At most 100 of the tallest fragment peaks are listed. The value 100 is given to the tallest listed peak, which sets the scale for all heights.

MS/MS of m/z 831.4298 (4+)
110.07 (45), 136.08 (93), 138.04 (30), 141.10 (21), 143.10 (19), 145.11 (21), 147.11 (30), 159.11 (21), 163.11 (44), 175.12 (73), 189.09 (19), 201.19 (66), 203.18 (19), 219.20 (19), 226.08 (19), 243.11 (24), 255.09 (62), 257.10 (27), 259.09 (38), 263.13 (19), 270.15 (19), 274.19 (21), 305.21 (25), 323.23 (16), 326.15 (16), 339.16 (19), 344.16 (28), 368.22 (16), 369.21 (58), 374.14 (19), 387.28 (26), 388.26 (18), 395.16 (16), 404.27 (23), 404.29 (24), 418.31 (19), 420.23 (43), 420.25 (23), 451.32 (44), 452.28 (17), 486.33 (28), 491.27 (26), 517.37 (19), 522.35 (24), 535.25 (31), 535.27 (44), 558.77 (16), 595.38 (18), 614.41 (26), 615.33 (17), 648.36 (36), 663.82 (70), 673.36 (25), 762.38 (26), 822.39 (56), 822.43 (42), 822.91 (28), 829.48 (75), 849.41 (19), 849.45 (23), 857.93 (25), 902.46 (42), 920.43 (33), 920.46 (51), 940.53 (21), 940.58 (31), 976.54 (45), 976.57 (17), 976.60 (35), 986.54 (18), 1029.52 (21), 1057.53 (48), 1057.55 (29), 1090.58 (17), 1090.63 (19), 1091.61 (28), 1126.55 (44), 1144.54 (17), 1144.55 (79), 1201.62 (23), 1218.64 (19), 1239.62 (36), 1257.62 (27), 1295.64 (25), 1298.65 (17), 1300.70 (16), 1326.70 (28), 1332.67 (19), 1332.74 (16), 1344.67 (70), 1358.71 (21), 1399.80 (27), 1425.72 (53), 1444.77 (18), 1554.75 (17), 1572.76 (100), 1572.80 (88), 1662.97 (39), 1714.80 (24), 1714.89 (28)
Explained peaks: 1572.76 (b(12)) | 136.08 (imm. Y) | 1144.55 (b(8)) | 829.48 (y(7)) | 175.12 (y(1)) | 663.82 (b(10)-18^2+) | 1344.67 (b(10)) | 1425.72 (b(11)-18) | 920.46 (b(6)) | 1057.53 (b(7)) | 110.07 (imm. H) | 1126.55 (b(8)-18) | 535.27 (b(2)) | 902.46 (b(6)-18) | 648.36 (b(3)) | 1239.62 (b(9)-18) | 486.33 (y(4)) | 1257.62 (b(9)) | 762.38 (b(4)) | 857.93 (b(14)^2+) | 1201.62 (y(10)-17) | 420.25 (b(1)) | 1029.52 (a(7)) | 274.19 (y(2)) | 849.41 (b(5)) | 1218.64 (y(10)) | 976.57 (y(8)) | 1090.58 (y(9)) | 1554.75 (b(12)-18)
Call: (itraq8)-DDINSAHSLSVEAAYINQNFSQQVLVR
Est. probability: 0.99
Alternative assignments: none in contention
Modified residues: an iTRAQ 8-plex tag on the N-terminus | Precursor mass error: +0.1 ppm | Source protein: Eukaryotic translation initiation factor 3 subunit D (Ahy_A10g051089, A0A444WYH7) | Location: 306-332

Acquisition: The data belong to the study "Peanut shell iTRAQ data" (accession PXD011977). The sample originates from Arachis hypogaea. Recorded for this sample: run type: fraction series; material: shell; extract: high-pH reversed-phase peptide fraction; itraq channels: mixed treatment conditions. Proteolysis was carried out with trypsin. Recorded on TripleTOF 5600.